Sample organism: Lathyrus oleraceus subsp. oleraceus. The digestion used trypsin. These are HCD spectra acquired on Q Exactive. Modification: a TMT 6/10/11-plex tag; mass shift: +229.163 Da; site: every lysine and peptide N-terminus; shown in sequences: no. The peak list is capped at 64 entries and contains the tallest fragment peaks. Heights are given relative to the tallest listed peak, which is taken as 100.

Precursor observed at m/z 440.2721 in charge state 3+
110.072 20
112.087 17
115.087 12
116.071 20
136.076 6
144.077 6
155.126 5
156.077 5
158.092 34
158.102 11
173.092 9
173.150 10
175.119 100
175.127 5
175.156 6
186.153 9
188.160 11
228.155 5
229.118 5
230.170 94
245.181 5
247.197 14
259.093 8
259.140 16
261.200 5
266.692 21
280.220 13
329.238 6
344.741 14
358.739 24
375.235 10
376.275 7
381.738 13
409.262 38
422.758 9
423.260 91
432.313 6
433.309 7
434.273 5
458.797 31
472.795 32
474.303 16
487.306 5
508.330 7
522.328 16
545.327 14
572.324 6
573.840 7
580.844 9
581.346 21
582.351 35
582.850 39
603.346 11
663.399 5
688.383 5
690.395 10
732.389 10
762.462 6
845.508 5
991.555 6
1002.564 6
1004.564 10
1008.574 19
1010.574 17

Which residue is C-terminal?
Arginine, i.e. R.

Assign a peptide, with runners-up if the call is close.
KEEVVTR, 90%

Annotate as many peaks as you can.
imm R-NH3 (112.09); y1-NH3 (158.09); y1 (175.12); whole tag (230.17); y2-NH3 (259.14); b2 2+ (358.74); y3 (375.24); b3 2+ (423.26); prec-H2O 3+ (434.27); b4 2+ (472.80); y4 (474.30); b5 2+ (522.33); y5 (603.35); y6 (732.39); b3 (845.51)

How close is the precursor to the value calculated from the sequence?
Compared with the calculated m/z (440.2747), the error amounts to -5.8 ppm.

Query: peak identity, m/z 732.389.
mz=732.389; ion=y6; description=the last 6 residues (EEVVTR), charge 1+

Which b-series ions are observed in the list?
b2, b3, b4 and b5.